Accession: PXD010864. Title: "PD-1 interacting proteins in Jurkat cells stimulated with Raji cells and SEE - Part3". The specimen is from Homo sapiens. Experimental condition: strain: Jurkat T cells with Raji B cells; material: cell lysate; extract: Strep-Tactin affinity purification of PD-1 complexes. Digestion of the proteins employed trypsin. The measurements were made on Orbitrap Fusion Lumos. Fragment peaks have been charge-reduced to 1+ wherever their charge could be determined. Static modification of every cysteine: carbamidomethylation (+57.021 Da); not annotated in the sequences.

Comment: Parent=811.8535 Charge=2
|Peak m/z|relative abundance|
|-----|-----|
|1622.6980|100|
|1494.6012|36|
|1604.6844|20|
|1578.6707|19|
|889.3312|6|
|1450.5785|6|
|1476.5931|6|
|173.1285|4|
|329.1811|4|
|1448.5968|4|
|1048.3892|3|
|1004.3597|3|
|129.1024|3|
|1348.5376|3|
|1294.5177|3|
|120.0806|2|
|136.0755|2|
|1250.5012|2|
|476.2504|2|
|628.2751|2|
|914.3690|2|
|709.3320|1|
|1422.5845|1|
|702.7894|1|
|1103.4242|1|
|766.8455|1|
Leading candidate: SIQFVDWCPTGFK with a calcium ion in place of two protons (+37.947 Da); the site is not settled
Posterior probability: 40%
Fragment matches: 120.0806 imm. F | 129.1024 y1-H2O | 173.1285 a2 | 329.1811 b3 | 476.2504 b4 | 702.7894 y11-H2O^2 | 709.3320 y6 | 914.3690 b7 | 1048.3892 y8 | 1294.5177 y10 | 1422.5845 y11 | 1448.5968 a12 | 1476.5931 b12 | 1622.6980 prec